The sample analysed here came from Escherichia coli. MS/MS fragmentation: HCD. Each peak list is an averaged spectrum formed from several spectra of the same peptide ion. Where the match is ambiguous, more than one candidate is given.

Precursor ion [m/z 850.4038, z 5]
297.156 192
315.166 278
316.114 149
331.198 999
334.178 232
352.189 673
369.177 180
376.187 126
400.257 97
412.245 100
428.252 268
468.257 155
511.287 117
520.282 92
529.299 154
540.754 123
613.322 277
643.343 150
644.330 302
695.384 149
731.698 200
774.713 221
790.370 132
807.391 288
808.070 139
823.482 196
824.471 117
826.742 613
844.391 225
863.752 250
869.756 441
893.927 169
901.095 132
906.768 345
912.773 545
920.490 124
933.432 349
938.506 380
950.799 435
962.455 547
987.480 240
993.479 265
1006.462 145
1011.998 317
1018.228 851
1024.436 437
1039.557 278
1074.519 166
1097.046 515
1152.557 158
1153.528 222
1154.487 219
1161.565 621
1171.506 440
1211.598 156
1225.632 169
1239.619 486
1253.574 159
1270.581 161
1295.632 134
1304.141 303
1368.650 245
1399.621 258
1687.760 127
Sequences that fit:
#1 VTNLTDYGC(cam)FVEIEEGVEGLVHVSEMDWTN(deam)KNIHPSK [0.98]
Modified residues: carbamidomethylation on C9 and deamidation on N30
Elemental formula: C186H283N47O63S2
Matched intensity: 71%
Bonds covered: 25 of 36
Annotation: 297.156: b3-H2O | 315.166: b3 | 316.114: internal-EEG | 331.198: y3 | 376.187: internal-FVE | 400.257: a4 | 412.245: y7²⁺ | 428.252: b4 | 468.257: y4 | 511.287: b5-H2O | 520.282: y9²⁺ | 529.299: b5 | 613.322: y10²⁺ | 644.330: b6 | 695.384: y6 | 731.698: y19³⁺ | 774.713: y20³⁺ | 790.370: b7-NH3 | 807.391: b7 | 823.482: y7 | 824.471: y7 M+1 | 826.742: y22³⁺ | 844.391: y14²⁺ | 869.756: y23³⁺ | 893.927: y15²⁺ | 912.773: y24³⁺ | 920.490: y8-H2O | 938.506: y8 | 962.455: y16²⁺ | 993.479: y26³⁺ | 1011.998: y17²⁺ | 1024.436: b9 | 1039.557: y9 | 1097.046: y19²⁺ | 1152.557: y20-H2O²⁺ | 1154.487: b10-NH3 | 1161.565: y20²⁺ | 1171.506: b10 | 1225.632: y10 | 1239.619: y22²⁺ | 1270.581: b11 | 1304.141: y23²⁺ | 1368.650: y24²⁺ | 1399.621: b12